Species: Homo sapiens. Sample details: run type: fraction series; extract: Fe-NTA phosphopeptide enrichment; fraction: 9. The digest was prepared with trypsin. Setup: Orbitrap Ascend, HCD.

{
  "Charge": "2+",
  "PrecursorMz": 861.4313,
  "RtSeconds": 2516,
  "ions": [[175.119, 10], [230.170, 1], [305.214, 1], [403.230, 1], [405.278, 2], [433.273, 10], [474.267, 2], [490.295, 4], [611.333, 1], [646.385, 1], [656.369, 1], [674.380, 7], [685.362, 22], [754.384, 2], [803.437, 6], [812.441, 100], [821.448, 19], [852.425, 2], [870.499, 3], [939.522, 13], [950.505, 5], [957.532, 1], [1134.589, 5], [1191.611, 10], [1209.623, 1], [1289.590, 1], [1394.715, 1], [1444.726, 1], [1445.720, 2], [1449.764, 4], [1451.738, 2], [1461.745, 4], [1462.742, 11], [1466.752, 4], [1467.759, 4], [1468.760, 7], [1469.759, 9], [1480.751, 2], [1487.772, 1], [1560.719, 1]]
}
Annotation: 175.119 [y1]; 305.214 [cleaved tag]; 403.230 [y3]; 405.278 [a1]; 433.273 [b1]; 474.267 [y4]; 490.295 [b2]; 646.385 [a4]; 656.369 [b4-18]; 674.380 [b4]; 685.362 [y6]; 754.384 [y7-98]; 812.441 [p-98^2]; 852.425 [p-18^2]; 870.499 [b6]; 939.522 [b7-98]; 950.505 [y9-98]; 1134.589 [y11-98]; 1191.611 [y12-98]; 1289.590 [y12]; 1449.764 [b12-98]
Peptide call: (tmtpro)-QGPSPVS(ph)PNALDR
P(correct): 99%
Theoretical neutral mass: 1720.8470 Da | Mass error: +0.6 ppm | Backbone bonds with an ion: 8 of 12 | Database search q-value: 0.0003 | Source protein: Disabled homolog 2-interacting protein (DAB2IP, Q5VWQ8) | Location: 989-1001 | Organism: Homo sapiens | Measured neutral mass: 1720.848 Da | Residues the ladder does not order: P3-S4, P5-V6, P8-N9, L11-D12